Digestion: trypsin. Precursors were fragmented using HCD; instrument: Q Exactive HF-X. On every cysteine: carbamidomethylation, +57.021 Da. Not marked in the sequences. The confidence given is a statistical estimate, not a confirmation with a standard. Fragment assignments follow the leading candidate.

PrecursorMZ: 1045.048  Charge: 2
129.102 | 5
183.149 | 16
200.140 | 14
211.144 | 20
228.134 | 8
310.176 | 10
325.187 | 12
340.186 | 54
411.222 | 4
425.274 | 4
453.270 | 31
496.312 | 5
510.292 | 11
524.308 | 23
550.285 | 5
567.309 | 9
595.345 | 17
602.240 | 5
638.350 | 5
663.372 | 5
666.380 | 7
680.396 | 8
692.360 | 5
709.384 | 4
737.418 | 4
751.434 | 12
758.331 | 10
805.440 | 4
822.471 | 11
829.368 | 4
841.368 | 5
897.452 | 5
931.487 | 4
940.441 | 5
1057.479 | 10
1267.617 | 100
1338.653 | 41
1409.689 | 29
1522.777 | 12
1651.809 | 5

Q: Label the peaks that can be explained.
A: 310.18 (y2+ +YK), 510.29 (y4+ +TV), 666.38 (y6+ +GV), 737.42 (y7+ +A), 897.45 (y8+ +C), 1057.48 (y9+ +C), 1267.62 (y11+ +PI), 1338.65 (y12+ +A), 1409.69 (y13+ +A), 1522.78 (y14+ +L), 1651.81 (y15+ +E), 931.49 (y17++ +PL), 228.13 (b2+ +NL), 325.19 (b3+ +P), 567.31 (b5+ +LE), 680.40 (b6+ +L), 751.43 (b7+ +A), 822.47 (b8+ +A), 129.10 (y1-H2O+), 550.29 (b5-NH3+), 663.37 (b6-NH3+), 805.44 (b8-NH3+), 200.14 (a2+), 183.15 (int(LP-CO)), 211.14 (int(LP)), 340.19 (int(PLE)), 453.27 (int(LPLE)), 524.31 (int(PLELA)), 595.35 (int(PLELAA)), 602.24 (int(PICCA))

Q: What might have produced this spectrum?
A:
1) NLPLELAAPICCAGVTVYK - confident